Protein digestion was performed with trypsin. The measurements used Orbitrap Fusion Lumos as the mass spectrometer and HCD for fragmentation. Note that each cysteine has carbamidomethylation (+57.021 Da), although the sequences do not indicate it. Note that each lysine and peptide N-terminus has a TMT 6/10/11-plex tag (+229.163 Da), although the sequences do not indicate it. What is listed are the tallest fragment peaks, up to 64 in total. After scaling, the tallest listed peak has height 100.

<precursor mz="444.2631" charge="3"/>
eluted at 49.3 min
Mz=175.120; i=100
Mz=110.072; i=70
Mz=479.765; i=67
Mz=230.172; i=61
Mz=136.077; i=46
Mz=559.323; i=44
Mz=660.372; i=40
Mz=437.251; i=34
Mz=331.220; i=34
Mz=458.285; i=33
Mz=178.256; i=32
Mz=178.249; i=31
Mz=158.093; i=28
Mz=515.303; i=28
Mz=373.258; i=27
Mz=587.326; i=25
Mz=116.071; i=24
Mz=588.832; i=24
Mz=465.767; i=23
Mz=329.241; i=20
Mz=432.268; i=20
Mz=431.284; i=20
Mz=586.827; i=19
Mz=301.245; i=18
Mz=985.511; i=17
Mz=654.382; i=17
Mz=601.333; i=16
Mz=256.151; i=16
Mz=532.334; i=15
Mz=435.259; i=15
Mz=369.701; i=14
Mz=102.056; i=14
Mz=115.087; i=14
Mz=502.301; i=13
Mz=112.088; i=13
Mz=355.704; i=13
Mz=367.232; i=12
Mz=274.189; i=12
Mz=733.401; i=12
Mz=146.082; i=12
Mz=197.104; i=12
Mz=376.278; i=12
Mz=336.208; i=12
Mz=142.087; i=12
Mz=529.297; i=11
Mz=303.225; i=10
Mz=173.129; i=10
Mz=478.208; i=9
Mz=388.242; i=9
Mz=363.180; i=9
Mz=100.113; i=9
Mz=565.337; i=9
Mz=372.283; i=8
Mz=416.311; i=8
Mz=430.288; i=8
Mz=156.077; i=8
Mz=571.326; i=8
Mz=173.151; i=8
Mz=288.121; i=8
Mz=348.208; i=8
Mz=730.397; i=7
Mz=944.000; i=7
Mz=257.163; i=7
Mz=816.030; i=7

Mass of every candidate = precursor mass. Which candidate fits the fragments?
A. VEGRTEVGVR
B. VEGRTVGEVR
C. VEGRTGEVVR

The peptide is VEGRTGEVVR (C). b and y ion matches: 10 for A, 10 for B and 13 for C.

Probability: 99%
What each peak is: 102.06 [immonium E], 112.09 [immonium R-NH3], 158.09 [y1-NH3], 175.12 [y1], 230.17 [cleaved tag], 257.16 [y2-NH3], 274.19 [y2], 288.12 [internal TGE], 301.25 [a1], 329.24 [b1], 336.21 [b4^2], 373.26 [y3], 430.29 [a2], 437.25 [y8^2], 458.29 [b2], 479.77 [b7^2], 502.30 [y4], 515.30 [b3], 529.30 [b8^2], 559.32 [y5], 654.38 [b4-NH3], 660.37 [y6], 985.51 [y9-NH3]